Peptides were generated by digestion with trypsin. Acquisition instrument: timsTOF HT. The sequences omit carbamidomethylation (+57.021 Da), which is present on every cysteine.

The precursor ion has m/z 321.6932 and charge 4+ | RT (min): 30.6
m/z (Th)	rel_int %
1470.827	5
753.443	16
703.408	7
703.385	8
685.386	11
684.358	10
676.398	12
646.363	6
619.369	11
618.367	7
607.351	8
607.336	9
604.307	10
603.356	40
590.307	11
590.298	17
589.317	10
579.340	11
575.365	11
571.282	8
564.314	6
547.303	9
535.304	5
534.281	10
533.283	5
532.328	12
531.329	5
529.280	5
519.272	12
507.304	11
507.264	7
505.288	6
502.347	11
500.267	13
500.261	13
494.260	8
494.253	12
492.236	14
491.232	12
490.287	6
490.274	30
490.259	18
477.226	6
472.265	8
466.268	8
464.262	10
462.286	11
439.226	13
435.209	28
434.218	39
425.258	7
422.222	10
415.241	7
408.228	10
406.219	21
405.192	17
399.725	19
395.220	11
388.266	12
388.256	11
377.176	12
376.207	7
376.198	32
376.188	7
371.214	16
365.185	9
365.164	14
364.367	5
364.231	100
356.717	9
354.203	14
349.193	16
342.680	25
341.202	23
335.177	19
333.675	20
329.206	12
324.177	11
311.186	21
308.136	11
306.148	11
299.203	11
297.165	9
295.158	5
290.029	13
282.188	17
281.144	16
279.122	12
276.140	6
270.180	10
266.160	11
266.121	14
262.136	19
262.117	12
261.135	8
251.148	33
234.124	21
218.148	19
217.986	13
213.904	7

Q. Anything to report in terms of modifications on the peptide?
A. Nope.

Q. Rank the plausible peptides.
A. LHIPAAHGVGIAK
Conf.: 0.95
Other possibilities: n/a

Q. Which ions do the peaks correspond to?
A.
b3 364.231
b6 603.356
b2 251.148
y7^2+ 341.202
y2 218.148
y4 388.256
a6 575.365

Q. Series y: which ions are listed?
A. y2, y4 and y7.